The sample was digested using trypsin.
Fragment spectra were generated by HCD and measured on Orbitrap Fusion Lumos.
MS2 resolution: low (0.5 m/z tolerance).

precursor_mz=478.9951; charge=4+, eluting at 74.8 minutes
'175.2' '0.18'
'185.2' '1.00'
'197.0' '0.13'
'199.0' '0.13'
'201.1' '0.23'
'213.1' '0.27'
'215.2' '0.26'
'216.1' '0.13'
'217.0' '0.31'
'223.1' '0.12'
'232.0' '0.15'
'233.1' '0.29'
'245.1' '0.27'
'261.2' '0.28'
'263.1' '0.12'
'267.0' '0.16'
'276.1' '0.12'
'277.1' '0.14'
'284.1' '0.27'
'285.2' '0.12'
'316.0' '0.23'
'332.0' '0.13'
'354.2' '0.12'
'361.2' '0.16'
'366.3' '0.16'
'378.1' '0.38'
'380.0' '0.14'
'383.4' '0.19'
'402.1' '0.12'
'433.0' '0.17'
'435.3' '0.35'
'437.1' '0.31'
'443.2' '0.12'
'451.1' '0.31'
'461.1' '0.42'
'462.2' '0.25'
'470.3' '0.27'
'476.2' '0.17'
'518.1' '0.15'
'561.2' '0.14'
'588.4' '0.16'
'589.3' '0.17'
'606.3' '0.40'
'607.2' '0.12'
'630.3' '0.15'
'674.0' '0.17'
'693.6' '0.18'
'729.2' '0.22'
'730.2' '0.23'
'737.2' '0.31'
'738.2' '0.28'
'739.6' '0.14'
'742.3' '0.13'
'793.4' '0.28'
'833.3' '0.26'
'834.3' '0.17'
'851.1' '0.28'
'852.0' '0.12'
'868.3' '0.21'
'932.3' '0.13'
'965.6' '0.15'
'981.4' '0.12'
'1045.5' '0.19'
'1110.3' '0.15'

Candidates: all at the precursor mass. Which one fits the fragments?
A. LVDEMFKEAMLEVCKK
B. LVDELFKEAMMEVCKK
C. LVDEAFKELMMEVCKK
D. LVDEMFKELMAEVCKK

Choose C, LVDEAFKELMMEVCKK.

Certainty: 0.99
Interpreted peaks:
185.2	a2
606.3	y5
378.1	y3
737.2	y6
793.4	y13++
213.1	b2
868.3	y7
1045.5	b9
693.6	y11++
589.3	y5-NH3 or b10++
361.2	y3-NH3
1110.3	y9
932.3	b8
981.4	y8
607.2	y5 iso1
402.1	b7++